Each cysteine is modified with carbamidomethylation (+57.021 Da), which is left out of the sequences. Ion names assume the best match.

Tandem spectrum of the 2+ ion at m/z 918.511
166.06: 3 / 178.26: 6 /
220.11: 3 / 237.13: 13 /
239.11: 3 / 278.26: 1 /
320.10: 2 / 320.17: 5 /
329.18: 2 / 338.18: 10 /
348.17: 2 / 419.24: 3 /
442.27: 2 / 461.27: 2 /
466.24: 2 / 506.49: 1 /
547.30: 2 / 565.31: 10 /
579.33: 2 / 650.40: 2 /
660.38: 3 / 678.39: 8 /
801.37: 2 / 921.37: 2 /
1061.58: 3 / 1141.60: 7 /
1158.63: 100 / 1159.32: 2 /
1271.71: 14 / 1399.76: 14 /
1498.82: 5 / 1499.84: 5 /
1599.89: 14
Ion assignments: y11 1158.63; y12 1271.71; y15 1599.89; y13 1399.76; b2 237.13; b5 565.31; b3 338.18; b6 678.39; y11-NH3 1141.60; y14+i 1499.84; b3-H2O 320.17; y14 1498.82; b6-H2O 660.38; int HT 239.11; b4-H2O 419.24; y10 1061.58; int TVQ 329.18; b5-H2O 547.30; a6 650.40; int HTVQ 466.24
Assignment: VHTVQLPPVNSASFALR (highly likely)
Modified residues: none; Matched intensity: 89%; Cleavages seen: 6 of 16

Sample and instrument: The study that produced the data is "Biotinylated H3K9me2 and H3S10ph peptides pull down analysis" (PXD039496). This one is from Mus musculus. Experimental condition: strain: EGFP-SSC cell line; material: spermatogonial stem cell lysate; treatment: H3K9me2 peptide bait; time: 48 h differentiation co-culture; extract: biotin-streptavidin peptide pull-down, on-bead digest. Proteins were digested with trypsin. Analysis was carried out on Orbitrap Fusion Lumos. Multiply charged fragments may be listed at their singly charged m/z, since the data were charge-deconvoluted.